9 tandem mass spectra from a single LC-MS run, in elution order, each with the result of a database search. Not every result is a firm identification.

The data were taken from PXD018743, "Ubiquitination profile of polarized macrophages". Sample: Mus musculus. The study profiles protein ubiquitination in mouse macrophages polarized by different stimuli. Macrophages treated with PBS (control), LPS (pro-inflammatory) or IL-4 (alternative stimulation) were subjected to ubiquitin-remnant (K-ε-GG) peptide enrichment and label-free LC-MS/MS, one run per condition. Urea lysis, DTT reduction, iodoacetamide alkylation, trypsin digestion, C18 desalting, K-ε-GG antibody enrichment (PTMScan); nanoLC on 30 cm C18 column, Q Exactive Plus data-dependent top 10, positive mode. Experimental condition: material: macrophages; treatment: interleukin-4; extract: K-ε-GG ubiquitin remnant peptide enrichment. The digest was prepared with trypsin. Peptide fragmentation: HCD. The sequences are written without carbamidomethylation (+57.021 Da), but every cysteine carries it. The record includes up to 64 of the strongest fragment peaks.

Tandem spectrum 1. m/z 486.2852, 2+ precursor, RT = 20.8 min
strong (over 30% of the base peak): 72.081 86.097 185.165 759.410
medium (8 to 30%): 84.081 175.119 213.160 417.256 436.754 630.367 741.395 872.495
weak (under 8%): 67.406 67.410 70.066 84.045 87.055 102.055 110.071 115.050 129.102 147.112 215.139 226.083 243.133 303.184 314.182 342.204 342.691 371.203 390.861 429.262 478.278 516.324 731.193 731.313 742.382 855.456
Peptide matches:
1) VIENVK[GG]R [0.99]
Monoisotopic mass: 970.5560 Da | Cleavages seen: 6 of 6 | Organism: Mus musculus | Stretches of unproven order: none
Peak labels:
72.081: Imm-V
84.045: Imm-E-H2O
86.097: Imm-L/I
87.055: Imm-N
102.055: Imm-E
175.119: y_1
185.165: a_2
213.160: b_2
215.139: int IE-CO
243.133: int IE
342.204: b_3
371.203: y_5-H2O++
417.256: y_2
436.754: y_6++
516.324: y_3
630.367: y_4
741.395: y_5-H2O
742.382: y_5-NH3
759.410: y_5
872.495: y_6

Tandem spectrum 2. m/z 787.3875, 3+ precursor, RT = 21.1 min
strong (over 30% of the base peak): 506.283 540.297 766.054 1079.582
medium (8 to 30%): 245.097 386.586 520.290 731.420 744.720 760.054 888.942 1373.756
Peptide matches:
1) M[Oxidation]PGGPKPGGGPGM[Oxidation]GAPGGHPKPPHR [0.60]
2) anything else [0.40]
Peak labels:
245.097: b_2
506.283: y_4
520.290: b_6-CH4SO
540.297: y_10++
731.420: y_6
766.054: precursor-CH4SO+++
888.942: y_19++
1079.582: y_10

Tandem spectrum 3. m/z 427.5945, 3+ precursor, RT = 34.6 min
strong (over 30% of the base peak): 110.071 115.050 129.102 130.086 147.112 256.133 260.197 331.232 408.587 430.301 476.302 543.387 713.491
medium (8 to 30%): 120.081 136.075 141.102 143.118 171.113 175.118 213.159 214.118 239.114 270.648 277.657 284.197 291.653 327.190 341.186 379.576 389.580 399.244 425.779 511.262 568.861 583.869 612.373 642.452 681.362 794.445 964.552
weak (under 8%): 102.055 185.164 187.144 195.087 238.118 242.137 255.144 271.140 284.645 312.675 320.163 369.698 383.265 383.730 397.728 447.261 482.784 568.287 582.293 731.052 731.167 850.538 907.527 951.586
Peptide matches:
1) SK[GG]THAVLVALK [0.99]
Monoisotopic mass: 1279.7612 Da | Cleavages seen: 9 of 10 | Organism: Mus musculus | Stretches of unproven order: S1-K2
Peak labels:
110.071: Imm-H
129.102: y_1-H2O
130.086: y_1-NH3
147.112: y_1
260.197: y_2
284.197: int AVL
284.645: b_4++
320.163: b_5++
331.232: y_3
369.698: b_6++
383.265: int AVLV
425.779: y_8++
430.301: y_4
476.302: y_9++
543.387: y_5
568.287: b_4
642.452: y_6
713.491: y_7

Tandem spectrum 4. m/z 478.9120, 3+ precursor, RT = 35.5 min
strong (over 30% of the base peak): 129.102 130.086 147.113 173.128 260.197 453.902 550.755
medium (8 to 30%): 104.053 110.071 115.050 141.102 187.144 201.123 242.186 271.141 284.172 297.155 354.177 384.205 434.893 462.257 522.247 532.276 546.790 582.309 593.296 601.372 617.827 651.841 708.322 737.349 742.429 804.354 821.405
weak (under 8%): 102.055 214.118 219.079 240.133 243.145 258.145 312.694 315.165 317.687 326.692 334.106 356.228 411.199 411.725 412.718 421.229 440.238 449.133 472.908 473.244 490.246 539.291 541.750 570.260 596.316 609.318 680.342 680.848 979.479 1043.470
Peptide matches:
1) EKGGK[GG]LDMSDLK [0.95]
Monoisotopic mass: 1433.7184 Da | Cleavages seen: 9 of 11 | Stretches of unproven order: E1-K2, S9-D10
Peak labels:
102.055: a_1
104.053: Imm-M
129.102: y_1-H2O
130.086: y_1-NH3
147.113: y_1
240.133: b_2-H2O
242.186: y_2-H2O
243.145: int KGG
258.145: b_2
260.197: y_2
297.155: y_5++
315.165: b_3
334.106: int DMS
354.177: b_4-H2O
412.718: b_7-H2O++
449.133: int DMSD
462.257: y_4
472.908: precursor-H2O+++
473.244: precursor-H2O+++ iso1
522.247: b_9-NH3++
532.276: y_8++
593.296: y_5
596.316: b_5-H2O
708.322: y_6
821.405: y_7
1043.470: b_9-NH3

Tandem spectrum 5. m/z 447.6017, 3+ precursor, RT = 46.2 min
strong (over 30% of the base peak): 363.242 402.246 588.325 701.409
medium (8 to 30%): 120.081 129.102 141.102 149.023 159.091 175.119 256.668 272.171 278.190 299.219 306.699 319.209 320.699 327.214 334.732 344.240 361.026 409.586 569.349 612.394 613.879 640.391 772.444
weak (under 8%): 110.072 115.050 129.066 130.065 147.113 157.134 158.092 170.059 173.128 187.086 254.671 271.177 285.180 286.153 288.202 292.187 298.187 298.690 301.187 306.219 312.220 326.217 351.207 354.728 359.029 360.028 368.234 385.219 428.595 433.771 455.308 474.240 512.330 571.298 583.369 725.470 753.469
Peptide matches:
1) RAVK[GG]ALWNLR [0.99]
Monoisotopic mass: 1339.7837 Da | Cleavages seen: 7 of 9 | Organism: Mus musculus | Stretches of unproven order: R1-V3
Peak labels:
158.092: y_1-NH3
159.091: Imm-W
175.119: y_1
271.177: y_2-NH3
285.180: b_4++
286.153: y_4-NH3++
288.202: y_2
299.219: a_3
320.699: b_5++
327.214: b_3
351.207: y_5++
368.234: b_6-H2O++
385.219: y_3-NH3
402.246: y_3
569.349: b_4
571.298: y_4-NH3
588.325: y_4
612.394: a_5
640.391: b_5
701.409: y_5
753.469: b_6
772.444: y_6

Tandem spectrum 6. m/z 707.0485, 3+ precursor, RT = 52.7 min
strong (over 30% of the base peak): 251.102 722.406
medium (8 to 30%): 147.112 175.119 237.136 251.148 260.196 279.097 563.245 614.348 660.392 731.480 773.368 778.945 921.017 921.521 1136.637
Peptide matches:
1) DYGNLLHVAPHK[GG]TGLELK [0.90]
Monoisotopic mass: 2118.1222 Da | Cleavages seen: 7 of 17 | Organism: Mus musculus | Stretches of unproven order: D1-Y2, G3-L5, H7-A9, P10-K12, T13-E16
Peak labels:
147.112: y_1
237.136: int HV
251.102: a_2
251.148: int LH
260.196: y_2
279.097: b_2
563.245: b_5
614.348: y_16+++
660.392: y_6
722.406: y_12++
778.945: y_13++
921.017: y_16++
921.521: y_16++ iso1
1136.637: y_9

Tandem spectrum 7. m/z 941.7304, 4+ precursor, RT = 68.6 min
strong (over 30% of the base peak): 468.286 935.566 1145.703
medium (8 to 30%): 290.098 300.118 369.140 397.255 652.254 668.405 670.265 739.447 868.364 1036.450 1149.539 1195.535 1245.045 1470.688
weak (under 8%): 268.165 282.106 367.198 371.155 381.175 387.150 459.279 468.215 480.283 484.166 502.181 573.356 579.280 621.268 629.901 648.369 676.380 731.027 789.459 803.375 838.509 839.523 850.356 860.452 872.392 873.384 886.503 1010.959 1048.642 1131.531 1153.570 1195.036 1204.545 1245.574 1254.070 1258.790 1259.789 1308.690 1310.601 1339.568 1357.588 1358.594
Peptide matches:
1) SDSPDPAPTPALPMSK[GG]QDAPSDSVLPIPVATAVHLK [0.90]
Monoisotopic mass: 3762.9138 Da | Cleavages seen: 16 of 35 | Organism: Mus musculus | Stretches of unproven order: S1-S3, P6-A7, P8-T9, P10-A11, P13-A19, P20-V24, T31-V33, H34-K36
Peak labels:
268.165: int PVA
282.106: int DSP-H2O
290.098: b_3
300.118: int DSP
367.198: int PAPT
369.140: b_4-H2O
371.155: int DAPS
381.175: int PDPA
387.150: b_4
397.255: y_3
459.279: y_9-H2O++
468.286: y_9++
480.283: int PTPAL
484.166: b_5-H2O
502.181: b_5
573.356: y_11++
579.280: int PDPAPT
629.901: y_12++
652.254: b_7-H2O
668.405: y_6
670.265: b_7
739.447: y_7
838.509: y_8
850.356: b_9-H2O
868.364: b_9
935.566: y_9
1010.959: b_19++
1036.450: b_11
1048.642: y_10
1131.531: b_12-H2O
1145.703: y_11
1149.539: b_12
1195.036: b_23-H2O++
1195.535: b_23-NH3++
1245.045: b_24-NH3++
1258.790: y_12
1259.789: y_12 iso1

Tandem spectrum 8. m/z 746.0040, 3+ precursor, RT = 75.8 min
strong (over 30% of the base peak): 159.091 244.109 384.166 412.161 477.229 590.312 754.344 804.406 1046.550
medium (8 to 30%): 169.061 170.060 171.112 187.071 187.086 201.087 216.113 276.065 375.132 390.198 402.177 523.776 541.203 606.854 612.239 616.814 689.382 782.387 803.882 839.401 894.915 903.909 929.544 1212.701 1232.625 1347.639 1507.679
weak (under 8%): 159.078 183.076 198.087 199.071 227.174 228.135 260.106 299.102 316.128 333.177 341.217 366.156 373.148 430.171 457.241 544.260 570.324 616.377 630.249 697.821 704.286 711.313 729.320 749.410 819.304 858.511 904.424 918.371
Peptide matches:
1) EGGWEAVCDWK[GG]DVLSGGEK [0.99]
Monoisotopic mass: 2234.9902 Da | Cleavages seen: 14 of 18 | Organism: Mus musculus | Stretches of unproven order: E1-G2, G3-W4, G17-K19
Peak labels:
159.078: a_2
159.091: Imm-W
169.061: b_2-H2O
171.112: int AV
183.076: int EA-H2O
187.071: b_2
187.086: y_4-NH3++
201.087: int EA
216.113: int GW-CO
244.109: int GW
260.106: int VC
276.065: int CD
316.128: int WE
333.177: y_3
373.148: int GWE
375.132: int VCD
390.198: y_4
402.177: a_4
412.161: b_4-H2O
430.171: b_4
457.241: int K[GG]DV
477.229: y_5
523.776: y_9++
541.203: b_5-H2O
570.324: int K[GG]DVL
590.312: y_6
612.239: b_6-H2O
616.814: y_10++
630.249: b_6
689.382: y_7
704.286: int CDWK[GG]
711.313: b_7-H2O
729.320: b_7
754.344: y_12++
803.882: y_13++
804.406: y_8
839.401: y_14++
894.915: y_15-H2O++
903.909: y_15++
1046.550: y_9
1232.625: y_10
1347.639: y_11
1507.679: y_12

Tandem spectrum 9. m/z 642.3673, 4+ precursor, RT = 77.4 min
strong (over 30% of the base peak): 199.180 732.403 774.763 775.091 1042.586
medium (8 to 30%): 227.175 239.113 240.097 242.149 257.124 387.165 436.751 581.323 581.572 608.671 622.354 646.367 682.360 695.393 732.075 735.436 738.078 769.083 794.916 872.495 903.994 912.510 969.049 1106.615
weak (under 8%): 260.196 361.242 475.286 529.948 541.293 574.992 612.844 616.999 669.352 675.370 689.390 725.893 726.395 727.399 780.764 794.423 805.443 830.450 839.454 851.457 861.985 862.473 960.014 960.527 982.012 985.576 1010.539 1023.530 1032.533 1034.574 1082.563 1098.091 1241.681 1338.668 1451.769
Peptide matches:
1) LIQQFLTLRPDQQLHIFNTLK [0.99]
Monoisotopic mass: 2565.4431 Da | Cleavages seen: 15 of 20 | Organism: Mus musculus | Stretches of unproven order: R9-D11, L20-K21
Peak labels:
199.180: a_2
227.175: b_2
242.149: int IQ
257.124: int QQ
260.196: y_2
361.242: y_3
436.751: y_7++
475.286: y_4
574.992: y_14+++
608.671: y_15+++
612.844: y_10-NH3++
622.354: y_5
646.367: y_16+++
695.393: y_17+++
735.436: y_6
738.078: y_18+++
780.764: y_19+++
805.443: y_13++
861.985: y_14++
872.495: y_7
903.994: y_15-NH3++
912.510: y_15++
960.527: y_16-NH3++
969.049: y_16++
985.576: y_8
1042.586: y_17++
1098.091: y_18-NH3++
1106.615: y_18++
1241.681: y_10